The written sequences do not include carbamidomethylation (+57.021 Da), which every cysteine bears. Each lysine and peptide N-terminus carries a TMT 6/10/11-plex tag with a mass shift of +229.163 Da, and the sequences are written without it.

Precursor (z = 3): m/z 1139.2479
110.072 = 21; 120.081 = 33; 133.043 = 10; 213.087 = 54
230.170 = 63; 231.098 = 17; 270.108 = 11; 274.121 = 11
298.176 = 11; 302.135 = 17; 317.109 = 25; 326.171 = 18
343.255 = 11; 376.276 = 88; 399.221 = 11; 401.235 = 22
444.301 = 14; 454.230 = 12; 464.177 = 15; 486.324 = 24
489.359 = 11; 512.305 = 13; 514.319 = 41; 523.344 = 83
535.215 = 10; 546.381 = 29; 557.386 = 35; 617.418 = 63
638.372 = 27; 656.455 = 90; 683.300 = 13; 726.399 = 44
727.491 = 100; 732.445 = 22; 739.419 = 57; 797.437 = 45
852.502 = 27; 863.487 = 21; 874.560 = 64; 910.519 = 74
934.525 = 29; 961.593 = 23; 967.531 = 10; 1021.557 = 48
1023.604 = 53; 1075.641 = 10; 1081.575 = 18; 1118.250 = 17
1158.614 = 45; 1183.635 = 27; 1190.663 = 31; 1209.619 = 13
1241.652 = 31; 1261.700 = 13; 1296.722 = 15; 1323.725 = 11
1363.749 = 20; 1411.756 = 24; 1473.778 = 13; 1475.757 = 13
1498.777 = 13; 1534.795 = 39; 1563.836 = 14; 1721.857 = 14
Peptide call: GNLPDAILCISDEEAIGIM[Oxidation]HSAMDAGIK
Match probability: 99%
Mods: oxidation on M19
Molecular formula: C140[13C]8H245N35[15N]2O48S3
Theoretical neutral mass: 3414.7239 Da
Precursor error: -0.6 ppm
Explained intensity: 47%
Cleavages seen: 19 of 27
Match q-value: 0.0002
Protein match: Catabolite control protein A (ccpA, P67655)
Protein positions: 234-261
Organism: Staphylococcus aureus
Measured neutral mass: 3414.722 Da
Residues whose order the peaks leave open: G1-N2, P4-D5, S11-D12, E13-I16, G17-M19
Fragment assignments: 110.072 = H immonium, 133.043 = C(cam) immonium, 230.170 = whole tag, 326.171 = LPD internal, 376.276 = y1, 401.235 = b2, 486.324 = a3, 489.359 = y2, 514.319 = b3, 546.381 = y3, 617.418 = y4, 726.399 = b5, 732.445 = y5, 797.437 = b6, 863.487 = y6, 910.519 = b7, 934.525 = y7, 1021.557 = y8, 1023.604 = b8, 1158.614 = y9, 1183.635 = b9, 1241.652 = y10-64, 1296.722 = b10, 1411.756 = y12-64, 1475.757 = y12, 1498.777 = b12

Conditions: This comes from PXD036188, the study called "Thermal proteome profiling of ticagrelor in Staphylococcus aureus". Source species: Staphylococcus aureus. The enzyme used for digestion was trypsin. Mass spectrometer: Q Exactive.